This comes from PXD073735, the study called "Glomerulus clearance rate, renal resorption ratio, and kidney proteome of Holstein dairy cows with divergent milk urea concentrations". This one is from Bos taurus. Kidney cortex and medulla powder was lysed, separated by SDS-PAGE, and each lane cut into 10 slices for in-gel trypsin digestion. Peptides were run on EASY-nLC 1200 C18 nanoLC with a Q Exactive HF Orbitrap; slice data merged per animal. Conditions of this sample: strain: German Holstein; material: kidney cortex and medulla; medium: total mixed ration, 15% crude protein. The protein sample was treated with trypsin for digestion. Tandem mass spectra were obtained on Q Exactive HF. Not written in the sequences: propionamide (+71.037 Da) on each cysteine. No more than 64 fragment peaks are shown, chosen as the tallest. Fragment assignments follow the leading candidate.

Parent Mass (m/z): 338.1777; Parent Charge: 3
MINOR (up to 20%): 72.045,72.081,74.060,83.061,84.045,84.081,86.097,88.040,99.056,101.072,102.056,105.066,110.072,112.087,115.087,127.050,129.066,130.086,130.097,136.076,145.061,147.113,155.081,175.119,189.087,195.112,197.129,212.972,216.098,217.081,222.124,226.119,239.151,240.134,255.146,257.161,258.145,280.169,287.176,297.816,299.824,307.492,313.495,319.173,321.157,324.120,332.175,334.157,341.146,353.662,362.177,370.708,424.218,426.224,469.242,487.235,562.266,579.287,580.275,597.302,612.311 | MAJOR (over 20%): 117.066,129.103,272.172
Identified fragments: 175.12 -> y1 +R | 272.17 -> y2 +P | 612.31 -> y5 +PQD | 370.71 -> y6 2+ +K | 319.17 -> y8 3+ +SQ | 145.06 -> b2 +GS | 255.15 -> y2-NH3 | 426.22 -> y7-NH3 2+ | 469.24 -> y8-H2O 2+ | 127.05 -> b2-H2O | 362.18 -> b7-H2O 2+ | 117.07 -> a2 | 332.18 -> prec-H2O 3+ | 216.10 -> internal SQ | 226.12 -> internal PQ | 257.16 -> internal QK | 341.15 -> internal PQD | 84.05 -> Q-NH3 immonium | 84.08 -> K-NH3 immonium | 88.04 -> D immonium | 101.07 -> Q immonium | 112.09 -> R-NH3 immonium
Possible identities:
- GSQKPQDPR: 95%
Molecular formula: C41H69N15O15
Share of listed intensity explained: 60%
Backbone bonds with an ion: 6 of 8
Protein: E3 ubiquitin-protein ligase RNF (RNF5, A0A3Q1ME24)
Organism: Bos taurus
Observed mass: 1011.511 Da
Stretches of unproven order: P5-D7